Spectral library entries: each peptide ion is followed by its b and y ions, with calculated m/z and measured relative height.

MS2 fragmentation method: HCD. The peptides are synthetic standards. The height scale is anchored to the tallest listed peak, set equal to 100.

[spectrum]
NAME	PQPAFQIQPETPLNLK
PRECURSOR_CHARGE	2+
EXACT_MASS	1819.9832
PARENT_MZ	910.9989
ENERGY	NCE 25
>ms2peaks
(147.113 0.8) y1
(226.119 13.5) b2
(260.197 0.9) y2
(323.171 0.4) b3
(374.240 0.8) y3
(394.208 2.5) b4
(541.277 2.2) b5
(584.377 4.5) y5
(640.864 0.3) y11++
(669.336 2.8) b6
(714.398 0.6) y12++
(782.420 3.2) b7
(798.443 18.2) y14++
(814.467 0.3) y7
(862.473 0.8) y15++
(910.478 5.0) b8
(911.520 100.0) y8
(1039.578 4.3) y9
(1136.573 0.6) b10
(1152.662 3.0) y10
(1237.621 1.1) b11
(1280.721 2.0) y11
(1427.789 1.8) y12
(1498.826 0.4) y13
(1595.879 5.3) y14

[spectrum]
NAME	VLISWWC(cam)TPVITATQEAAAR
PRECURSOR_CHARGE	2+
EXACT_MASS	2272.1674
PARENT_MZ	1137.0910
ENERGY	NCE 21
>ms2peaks
(175.119 6.5) y1
(213.160 6.6) b2
(246.156 9.1) y2
(317.193 8.3) y3
(326.244 6.3) b3
(388.230 8.2) y4
(413.276 7.9) b4
(517.273 7.2) y5
(599.355 19.6) b5
(645.331 6.4) y6
(746.379 13.7) y7
(785.434 25.2) b6
(817.416 12.0) y8
(837.917 9.3) y15++
(918.464 42.4) y9
(930.957 12.6) y16++
(945.465 16.7) b7
(974.473 23.7) y17++
(1031.015 12.8) y18++
(1031.548 31.9) y10
(1046.513 27.7) b8
(1087.557 4.4) y19++
(1130.616 4.0) y11
(1227.669 100.0) y12
(1242.634 7.1) b10
(1328.717 39.6) y13
(1355.718 15.2) b11
(1456.766 3.0) b12
(1488.748 55.6) y14
(1527.803 2.9) b13
(1674.827 40.9) y15
(1860.906 4.1) y16
(1947.938 3.9) y17

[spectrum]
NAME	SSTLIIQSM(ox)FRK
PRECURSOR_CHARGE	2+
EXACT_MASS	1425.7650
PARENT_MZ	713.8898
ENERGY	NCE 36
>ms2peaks
(147.113 3.8) y1
(175.071 10.3) b2
(276.119 52.4) b3
(303.214 6.6) y2
(389.203 62.6) b4
(406.708 1.7) y6++
(450.282 7.7) y3
(463.250 9.9) y7++
(502.287 17.0) b5
(519.792 4.9) y8++
(576.334 4.6) y9++
(597.318 5.5) y4
(670.374 1.2) y11++
(684.350 37.6) y5
(812.408 61.7) y6
(925.492 100.0) y7
(1038.576 45.8) y8
(1151.661 9.0) y9
(1252.708 1.9) y10